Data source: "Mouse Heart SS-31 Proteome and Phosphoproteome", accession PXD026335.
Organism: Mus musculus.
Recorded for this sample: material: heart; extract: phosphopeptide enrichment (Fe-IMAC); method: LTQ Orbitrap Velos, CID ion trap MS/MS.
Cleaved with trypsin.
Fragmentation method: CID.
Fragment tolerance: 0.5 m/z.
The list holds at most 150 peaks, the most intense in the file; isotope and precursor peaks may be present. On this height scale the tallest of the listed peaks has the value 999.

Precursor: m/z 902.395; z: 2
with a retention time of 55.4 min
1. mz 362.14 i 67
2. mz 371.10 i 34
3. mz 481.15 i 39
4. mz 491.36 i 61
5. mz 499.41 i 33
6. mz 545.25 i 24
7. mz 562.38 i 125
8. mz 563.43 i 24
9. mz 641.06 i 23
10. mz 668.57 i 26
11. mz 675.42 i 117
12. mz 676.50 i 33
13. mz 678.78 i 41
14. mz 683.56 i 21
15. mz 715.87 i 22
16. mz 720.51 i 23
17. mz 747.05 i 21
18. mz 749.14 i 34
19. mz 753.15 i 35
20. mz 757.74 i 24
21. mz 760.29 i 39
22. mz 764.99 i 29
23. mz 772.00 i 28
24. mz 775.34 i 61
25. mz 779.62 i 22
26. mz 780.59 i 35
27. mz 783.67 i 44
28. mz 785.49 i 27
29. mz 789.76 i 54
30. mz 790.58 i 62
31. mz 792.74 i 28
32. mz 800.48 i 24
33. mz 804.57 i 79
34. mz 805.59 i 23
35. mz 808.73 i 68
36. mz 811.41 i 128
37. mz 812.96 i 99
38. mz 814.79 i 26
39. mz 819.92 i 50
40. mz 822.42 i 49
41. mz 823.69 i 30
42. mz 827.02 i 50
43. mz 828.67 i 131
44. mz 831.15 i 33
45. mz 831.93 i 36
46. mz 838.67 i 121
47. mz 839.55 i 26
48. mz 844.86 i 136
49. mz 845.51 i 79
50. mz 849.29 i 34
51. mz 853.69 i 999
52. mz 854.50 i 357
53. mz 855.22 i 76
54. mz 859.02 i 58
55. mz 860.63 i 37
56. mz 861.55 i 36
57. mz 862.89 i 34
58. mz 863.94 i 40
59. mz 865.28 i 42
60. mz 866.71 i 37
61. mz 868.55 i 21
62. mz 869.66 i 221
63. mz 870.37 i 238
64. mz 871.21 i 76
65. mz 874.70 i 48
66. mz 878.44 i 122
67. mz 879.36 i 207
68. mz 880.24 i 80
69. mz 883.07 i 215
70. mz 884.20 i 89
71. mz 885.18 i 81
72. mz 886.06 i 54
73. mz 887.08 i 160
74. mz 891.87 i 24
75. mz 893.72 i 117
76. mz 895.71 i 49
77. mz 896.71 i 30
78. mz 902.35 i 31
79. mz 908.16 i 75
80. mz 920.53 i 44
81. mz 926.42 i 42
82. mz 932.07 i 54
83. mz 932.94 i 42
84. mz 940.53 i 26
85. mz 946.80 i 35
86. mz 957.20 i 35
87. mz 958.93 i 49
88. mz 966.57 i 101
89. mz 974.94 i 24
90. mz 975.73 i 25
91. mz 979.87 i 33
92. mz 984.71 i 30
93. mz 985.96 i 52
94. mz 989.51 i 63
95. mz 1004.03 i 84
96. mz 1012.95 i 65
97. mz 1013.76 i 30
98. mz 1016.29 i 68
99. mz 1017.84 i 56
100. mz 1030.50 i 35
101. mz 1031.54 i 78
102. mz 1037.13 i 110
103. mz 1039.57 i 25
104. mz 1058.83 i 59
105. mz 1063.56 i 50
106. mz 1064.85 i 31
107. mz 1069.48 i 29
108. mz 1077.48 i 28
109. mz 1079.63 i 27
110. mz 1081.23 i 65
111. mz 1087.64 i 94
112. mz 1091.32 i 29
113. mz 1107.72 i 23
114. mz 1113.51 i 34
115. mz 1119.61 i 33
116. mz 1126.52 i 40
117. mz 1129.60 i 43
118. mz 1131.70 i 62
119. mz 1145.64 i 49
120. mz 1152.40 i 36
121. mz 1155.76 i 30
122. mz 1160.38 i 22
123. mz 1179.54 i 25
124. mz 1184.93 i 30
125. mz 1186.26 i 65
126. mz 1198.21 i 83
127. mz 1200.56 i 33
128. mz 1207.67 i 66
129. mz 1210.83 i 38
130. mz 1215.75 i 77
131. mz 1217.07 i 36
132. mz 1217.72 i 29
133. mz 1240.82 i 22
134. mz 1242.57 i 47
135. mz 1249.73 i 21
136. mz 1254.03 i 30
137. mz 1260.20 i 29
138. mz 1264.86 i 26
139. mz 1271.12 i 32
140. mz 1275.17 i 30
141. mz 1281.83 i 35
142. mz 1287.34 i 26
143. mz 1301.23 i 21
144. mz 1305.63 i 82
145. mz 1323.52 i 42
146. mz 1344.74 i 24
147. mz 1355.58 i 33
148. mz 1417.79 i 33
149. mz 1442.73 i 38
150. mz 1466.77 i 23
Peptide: AGLEQGS(ph)DAGYLAESQK, 0.99
Molecular formula: C72H115N20O32P
Share of listed intensity explained: 26%
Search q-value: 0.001
Species: Mus musculus
Precursor neutral mass: 1802.775 Da
Stretches of unproven order: A1-Q5, G6-D8, A9-Y11, S15-K17
Matched peaks: y4 (491.36) | y5 +A (562.38) | y6 +L (675.42) | y9 +AGY (966.57) | y12 +GS(ph)D (1305.63) | b5 (499.41) | b11 (1129.60) | b12 +L (1242.57) | b14 +AE (1442.73) | y8-NH3 (878.44) | y10-H2O (1063.56) | y12-H3PO4 (1207.67) | b9-H3PO4 (811.41) | b10-H3PO4 (868.55) | b11-H3PO4 (1031.54) | b14-H3PO4 (1344.74) | y15²⁺ or y7 (838.67) | p-H3PO4²⁺ (853.69) | p-H2O²⁺ (893.72) | y5 isotope (563.43) | y6 isotope (676.50)